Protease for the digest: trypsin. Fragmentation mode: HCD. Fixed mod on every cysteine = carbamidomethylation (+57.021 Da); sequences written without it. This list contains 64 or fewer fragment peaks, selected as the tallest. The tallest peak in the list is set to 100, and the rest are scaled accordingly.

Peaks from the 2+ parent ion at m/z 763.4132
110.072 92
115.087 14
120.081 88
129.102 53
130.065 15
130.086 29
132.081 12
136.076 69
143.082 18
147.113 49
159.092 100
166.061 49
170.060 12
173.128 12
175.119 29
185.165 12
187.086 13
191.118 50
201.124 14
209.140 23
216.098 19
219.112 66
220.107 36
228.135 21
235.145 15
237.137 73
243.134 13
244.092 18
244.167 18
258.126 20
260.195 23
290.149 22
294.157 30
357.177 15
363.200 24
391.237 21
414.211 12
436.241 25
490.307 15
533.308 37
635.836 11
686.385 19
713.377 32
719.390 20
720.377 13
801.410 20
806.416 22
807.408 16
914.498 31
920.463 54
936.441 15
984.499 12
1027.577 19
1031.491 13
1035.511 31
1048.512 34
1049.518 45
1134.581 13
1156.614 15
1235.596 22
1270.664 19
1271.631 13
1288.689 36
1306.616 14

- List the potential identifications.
  AALNELIDHITSTK
Est. probability: 0.99

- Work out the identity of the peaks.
  110.072  Imm-H
129.102  y1-H2O
147.113  y1
914.498  y8
130.086  y1-NH3
436.241  y4
801.410  y7
719.390  y13-NH3^2
686.385  y6
1270.664  y11
1027.577  y9
143.082  b2
357.177  LNE internal
1156.614  y10
115.087  a2
635.836  y11^2
Likely also present: AFAWQNSWGLSTR, 2+, precursor 762.37. Ions: y1 175.119, b2 219.112, b3 290.149, y3 363.200, y5 533.308, y7 806.416, y8 920.463, y9 1048.512